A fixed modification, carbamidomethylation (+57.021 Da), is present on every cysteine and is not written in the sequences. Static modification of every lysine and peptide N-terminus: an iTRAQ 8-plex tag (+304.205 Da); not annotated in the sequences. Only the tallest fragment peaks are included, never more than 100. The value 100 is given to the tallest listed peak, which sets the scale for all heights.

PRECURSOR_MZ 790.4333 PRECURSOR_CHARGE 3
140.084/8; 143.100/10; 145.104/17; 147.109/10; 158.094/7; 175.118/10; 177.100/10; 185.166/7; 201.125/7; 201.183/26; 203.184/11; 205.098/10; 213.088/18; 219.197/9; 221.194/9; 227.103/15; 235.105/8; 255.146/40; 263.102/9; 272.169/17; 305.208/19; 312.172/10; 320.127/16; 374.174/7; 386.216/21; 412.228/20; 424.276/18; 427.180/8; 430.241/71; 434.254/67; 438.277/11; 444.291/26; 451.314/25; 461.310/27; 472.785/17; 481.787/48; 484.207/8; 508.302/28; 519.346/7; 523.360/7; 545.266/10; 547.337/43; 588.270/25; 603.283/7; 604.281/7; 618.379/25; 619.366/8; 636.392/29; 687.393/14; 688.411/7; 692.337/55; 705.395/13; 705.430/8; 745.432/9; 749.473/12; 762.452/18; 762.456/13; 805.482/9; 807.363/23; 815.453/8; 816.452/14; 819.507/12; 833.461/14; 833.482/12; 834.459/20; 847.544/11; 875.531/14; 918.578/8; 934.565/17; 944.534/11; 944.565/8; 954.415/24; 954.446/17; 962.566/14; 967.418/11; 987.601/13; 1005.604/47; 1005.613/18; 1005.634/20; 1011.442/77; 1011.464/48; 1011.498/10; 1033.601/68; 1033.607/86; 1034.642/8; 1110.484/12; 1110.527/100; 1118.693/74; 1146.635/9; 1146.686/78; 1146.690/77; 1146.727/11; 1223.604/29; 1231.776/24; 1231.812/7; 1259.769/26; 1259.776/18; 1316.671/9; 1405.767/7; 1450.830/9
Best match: RPFGISALIVGFDFDGTPR - firm, 99%
Elemental formula: C103[13C]7H169N28[15N]O29 | Intensity explained: 46% | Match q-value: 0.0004
Fragment annotation: 158.094 -> y1-NH3+, 175.118 -> y1+, 255.146 -> y2-NH3+, 272.169 -> y2+, 412.228 -> y4-H2O+, 430.241 -> y4+, 438.277 -> b5++, 461.310 -> b1+, 472.785 -> b6-H2O++, 481.787 -> b6++, 508.302 -> b7-H2O++, 545.266 -> y5+, 688.411 -> b3-NH3+, 692.337 -> y6+, 705.430 -> b3+, 745.432 -> b4-NH3+, 762.456 -> b4+, 807.363 -> y7+, 847.544 -> a5+, 875.531 -> b5+, 944.565 -> b6-H2O+, 954.446 -> y8+, 962.566 -> b6+, 1005.613 -> a7+, 1011.442 -> y9+, 1033.607 -> b7+, 1110.527 -> y10+, 1118.693 -> a8+, 1146.690 -> b8+, 1223.604 -> y11+, 1231.776 -> a9+, 1259.776 -> b9+

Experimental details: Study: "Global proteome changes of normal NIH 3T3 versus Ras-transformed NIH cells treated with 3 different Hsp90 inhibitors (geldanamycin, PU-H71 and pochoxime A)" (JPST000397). The sample was obtained from Mus musculus. Experimental condition: material: cultured fibroblast cells; time: 24 h treatment; medium: DMEM with 10% fetal bovine serum; mixed in run: normal NIH-3T3 and Ras-transformed NIH-3T3 cells treated with vehicle (DMSO), geldanamycin, PU-H71 or pochoxime A. Proteolysis was carried out with trypsin. The experiment used TripleTOF 5600 as its mass spectrometer.